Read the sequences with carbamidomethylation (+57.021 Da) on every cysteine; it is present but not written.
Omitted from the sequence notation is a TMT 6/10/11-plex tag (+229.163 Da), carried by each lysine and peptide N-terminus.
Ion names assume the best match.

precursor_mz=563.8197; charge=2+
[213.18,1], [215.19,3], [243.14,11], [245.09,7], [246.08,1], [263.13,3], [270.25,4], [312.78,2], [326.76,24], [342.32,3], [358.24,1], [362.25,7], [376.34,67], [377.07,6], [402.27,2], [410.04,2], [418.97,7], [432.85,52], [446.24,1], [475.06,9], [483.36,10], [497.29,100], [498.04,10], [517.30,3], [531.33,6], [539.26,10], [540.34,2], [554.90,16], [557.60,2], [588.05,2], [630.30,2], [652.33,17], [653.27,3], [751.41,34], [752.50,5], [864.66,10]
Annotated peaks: {"245.09": "y2-H2O", "263.13": "y2", "326.76": "b4^2", "376.34": "y3 or b5^2", "402.27": "b2", "432.85": "b6^2", "475.06": "y4", "497.29": "b7^2", "539.26": "b3", "540.34": "b3 M+1", "554.90": "parent-H2O^2", "652.33": "b4", "653.27": "b4 M+1", "751.41": "b5", "752.50": "b5 M+1", "864.66": "b6"}
Best match: TAHIVLED
Est. probability: 0.99
Chemical formula: C47[13C]4H84N11[15N]O16; Monoisotopic mass: 1125.6233 Da; Protein match: Carbamoyl-phosphate synthase [ammonia], mitochondrial (Cps1, Q8C196); Location: 45-52; Species: Mus musculus; Specificity: one end was not made by the enzyme

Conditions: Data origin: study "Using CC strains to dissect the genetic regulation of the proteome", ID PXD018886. This sample is of Mus musculus origin. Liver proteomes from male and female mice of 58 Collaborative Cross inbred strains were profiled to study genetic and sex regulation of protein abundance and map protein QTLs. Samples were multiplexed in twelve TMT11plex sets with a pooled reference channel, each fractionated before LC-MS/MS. Conditions of this sample: material: liver; strain: Collaborative Cross inbred strains (mixed); mixed: 10 Collaborative Cross mice of both sexes plus pooled reference channel. Protease for the digest: trypsin. Acquisition: CID on Orbitrap Fusion Lumos. Expect fragment mass errors of up to 0.5 m/z.